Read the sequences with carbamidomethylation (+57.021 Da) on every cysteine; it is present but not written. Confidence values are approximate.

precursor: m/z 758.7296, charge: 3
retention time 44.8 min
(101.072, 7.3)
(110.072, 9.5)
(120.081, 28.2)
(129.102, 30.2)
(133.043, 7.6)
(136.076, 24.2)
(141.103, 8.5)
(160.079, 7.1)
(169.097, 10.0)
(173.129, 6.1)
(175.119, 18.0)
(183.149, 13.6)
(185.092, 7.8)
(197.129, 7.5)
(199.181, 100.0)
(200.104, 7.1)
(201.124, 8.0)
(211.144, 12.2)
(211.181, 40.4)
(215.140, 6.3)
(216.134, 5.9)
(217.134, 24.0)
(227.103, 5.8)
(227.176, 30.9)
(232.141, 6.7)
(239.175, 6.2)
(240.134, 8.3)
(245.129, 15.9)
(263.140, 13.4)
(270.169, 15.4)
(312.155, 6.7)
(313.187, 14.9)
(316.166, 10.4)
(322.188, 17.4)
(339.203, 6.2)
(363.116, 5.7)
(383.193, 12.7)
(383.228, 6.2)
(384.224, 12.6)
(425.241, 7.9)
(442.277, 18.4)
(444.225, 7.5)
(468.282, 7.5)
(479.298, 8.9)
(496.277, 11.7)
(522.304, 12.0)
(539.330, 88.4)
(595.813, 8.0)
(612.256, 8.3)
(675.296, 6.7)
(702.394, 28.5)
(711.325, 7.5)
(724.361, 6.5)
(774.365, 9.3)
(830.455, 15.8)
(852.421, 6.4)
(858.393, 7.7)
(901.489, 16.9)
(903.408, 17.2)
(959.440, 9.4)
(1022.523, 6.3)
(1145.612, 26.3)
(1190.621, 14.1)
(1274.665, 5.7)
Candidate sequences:
1) LIPSKAMCVEPFAQYPPLGR, probability 99%
Precursor error: -1.4 ppm; Explained intensity: 63%; Backbone bonds with an ion: 10 of 19; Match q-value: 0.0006; Precursor neutral mass: 2273.167 Da; Stretches of unproven order: P3-V9, P11-F12, P17-L18
Ions assigned: 101.072 immonium Q; 120.081 immonium F; 133.043 immonium C(cam); 136.076 immonium Y; 175.119 y1; 183.149 internal IP-CO; 185.092 internal PS; 199.181 a2; 200.104 internal AQ; 211.144 internal IP; 216.134 internal SK; 217.134 internal PF-CO; 227.103 internal EP; 227.176 b2; 232.141 y2; 245.129 internal PF; 270.169 y5 2+; 313.187 internal PSK; 316.166 internal PFA; 363.116 internal AMC; 384.224 internal PSKA; 442.277 y4; 444.225 internal PFAQ; 522.304 y5-NH3; 539.330 y5; 675.296 internal PSKAMC; 702.394 y6; 830.455 y7; 901.489 y8; 1145.612 y10; 1274.665 y11

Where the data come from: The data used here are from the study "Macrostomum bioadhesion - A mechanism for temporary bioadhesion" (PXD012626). The sample under study is from Macrostomum lignano. Recorded for this sample: strain: DV1. Digest: trypsin. Acquisition: HCD on Q Exactive.